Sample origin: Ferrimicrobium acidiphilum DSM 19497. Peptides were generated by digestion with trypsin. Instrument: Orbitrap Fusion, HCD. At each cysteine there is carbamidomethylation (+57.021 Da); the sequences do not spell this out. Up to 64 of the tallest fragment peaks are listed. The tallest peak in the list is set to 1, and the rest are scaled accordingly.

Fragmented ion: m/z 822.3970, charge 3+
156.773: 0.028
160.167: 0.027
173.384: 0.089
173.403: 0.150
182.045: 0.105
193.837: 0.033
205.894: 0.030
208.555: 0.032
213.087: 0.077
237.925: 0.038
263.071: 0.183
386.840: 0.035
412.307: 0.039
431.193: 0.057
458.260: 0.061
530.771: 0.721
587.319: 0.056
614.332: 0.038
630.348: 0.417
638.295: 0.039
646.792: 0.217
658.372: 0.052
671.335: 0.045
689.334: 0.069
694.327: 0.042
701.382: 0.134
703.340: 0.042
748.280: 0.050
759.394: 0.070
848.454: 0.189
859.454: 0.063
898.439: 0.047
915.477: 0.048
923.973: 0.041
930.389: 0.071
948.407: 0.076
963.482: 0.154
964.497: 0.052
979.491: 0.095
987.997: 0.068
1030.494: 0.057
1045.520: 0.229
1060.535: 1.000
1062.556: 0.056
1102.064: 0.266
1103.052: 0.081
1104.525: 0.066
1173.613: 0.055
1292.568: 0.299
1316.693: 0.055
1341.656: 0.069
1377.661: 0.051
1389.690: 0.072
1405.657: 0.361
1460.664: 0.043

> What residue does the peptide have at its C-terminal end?
Lysine (K)

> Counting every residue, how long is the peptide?
Residue count: 22.

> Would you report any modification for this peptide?
Yes. To report: oxidation on M2.

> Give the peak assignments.
630.348 [y6], 701.382 [y7], 848.454 [y8], 963.482 [y9], 1060.535 [y10], 530.771 [y10^2], 1173.613 [y11], 587.319 [y11^2], 1389.690 [y13], 759.394 [y14^2], 859.454 [y16^2], 923.973 [y17^2], 987.997 [y18^2], 1045.520 [y19^2], 1102.064 [y20^2], 263.071 [b2], 748.280 [b6], 948.407 [b8], 1292.568 [b11], 646.792 [b11^2], 1405.657 [b12], 703.340 [b12^2], 458.260 [y4-H2O], 915.477 [y17-NH3^2], 979.491 [y18-NH3^2], 930.389 [b8-H2O], 1341.656 [b12-CH4SO], 694.327 [b12-H2O^2], 1377.661 [a12], 213.087 [int PD], 431.193 [int PDFA]

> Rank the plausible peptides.
DM[Oxidation]LDQESLKTDIPDFAPGDTLK (confident, 99%)

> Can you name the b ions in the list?
b2, b6, b8, b11 and b12.

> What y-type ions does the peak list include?
y6, y7, y8, y9, y10, y11, y13, y14, y16, y17, y18, y19 and y20.